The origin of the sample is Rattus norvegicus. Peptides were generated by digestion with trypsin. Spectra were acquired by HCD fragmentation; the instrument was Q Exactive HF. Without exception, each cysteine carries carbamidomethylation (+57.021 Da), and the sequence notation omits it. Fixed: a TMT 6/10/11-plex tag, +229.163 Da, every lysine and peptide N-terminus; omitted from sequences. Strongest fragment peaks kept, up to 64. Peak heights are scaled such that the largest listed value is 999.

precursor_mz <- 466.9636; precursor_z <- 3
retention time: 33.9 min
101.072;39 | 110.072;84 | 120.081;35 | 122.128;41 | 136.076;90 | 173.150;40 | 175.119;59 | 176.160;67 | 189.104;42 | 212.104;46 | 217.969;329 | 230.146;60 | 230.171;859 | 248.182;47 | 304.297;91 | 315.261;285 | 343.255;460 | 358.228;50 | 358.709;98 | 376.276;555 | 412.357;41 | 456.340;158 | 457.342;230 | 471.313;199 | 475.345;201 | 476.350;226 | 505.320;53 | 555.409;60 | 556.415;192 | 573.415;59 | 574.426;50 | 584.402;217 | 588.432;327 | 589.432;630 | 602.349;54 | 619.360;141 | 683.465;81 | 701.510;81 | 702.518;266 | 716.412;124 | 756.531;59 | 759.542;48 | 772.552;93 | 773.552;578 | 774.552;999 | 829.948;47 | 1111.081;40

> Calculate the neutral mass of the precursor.
Subtract 1.00728 from the m/z and multiply the result by 3: 1397.869 Da.

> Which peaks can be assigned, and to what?
whole tag = 230.171, y1 = 376.276, b3 = 584.402, b2 = 471.313, y3 = 619.360, y4 = 716.412, y4²⁺ = 358.709, b4 = 683.465, y2 = 505.320, b1 = 358.228, Q immonium = 101.072

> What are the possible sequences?
QLIVPNEK (99%)

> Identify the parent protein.
AP-3 complex subunit beta (Ap3b1, A0ABK0LIE5), residues 577 to 584.

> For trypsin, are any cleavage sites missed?
No, none.